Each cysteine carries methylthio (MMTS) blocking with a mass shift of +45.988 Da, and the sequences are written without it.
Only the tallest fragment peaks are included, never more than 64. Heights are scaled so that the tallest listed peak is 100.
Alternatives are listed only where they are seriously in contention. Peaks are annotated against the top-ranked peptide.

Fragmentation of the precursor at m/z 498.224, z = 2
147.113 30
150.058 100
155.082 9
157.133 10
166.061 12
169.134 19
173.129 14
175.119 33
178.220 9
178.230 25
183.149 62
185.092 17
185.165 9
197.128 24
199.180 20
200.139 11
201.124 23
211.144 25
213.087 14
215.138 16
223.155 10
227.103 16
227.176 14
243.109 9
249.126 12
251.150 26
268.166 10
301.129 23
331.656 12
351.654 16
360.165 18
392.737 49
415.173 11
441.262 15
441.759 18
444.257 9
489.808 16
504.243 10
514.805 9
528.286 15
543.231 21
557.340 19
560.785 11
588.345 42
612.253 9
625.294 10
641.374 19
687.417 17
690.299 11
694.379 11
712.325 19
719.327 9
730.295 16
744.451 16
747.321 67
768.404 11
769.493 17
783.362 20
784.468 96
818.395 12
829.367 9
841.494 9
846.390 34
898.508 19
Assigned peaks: 150.058 = y1 | 249.126 = y2 | 301.129 = b2 | 415.173 = b3 | 543.231 = b4 | 690.299 = b5 | 719.327 = a6 | 730.295 = b6-17 | 747.321 = b6 | 818.395 = a7 | 829.367 = b7-17 | 846.390 = b7
ID: YHNQFGVM 0.99
Modifications: none
Explained intensity: 25%
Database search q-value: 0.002
Taxon: Mus musculus
Specificity: one end was not made by the enzyme
Residues whose order the peaks leave open: Y1-H2

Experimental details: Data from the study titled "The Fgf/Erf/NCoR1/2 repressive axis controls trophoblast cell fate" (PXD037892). Material from Mus musculus was analysed. Experimental condition: strain: TSGFP trophoblast stem cell line; material: trophoblast stem cells; genotype: Tbl1x-3xFlag overexpression; treatment: PD0325901; dose: 3 µM; extract: anti-FLAG co-immunoprecipitation of nuclear extract, on-bead digest; method: Orbitrap Fusion Lumos. Proteins were cut into peptides with trypsin. Note that fragmentation was by HCD.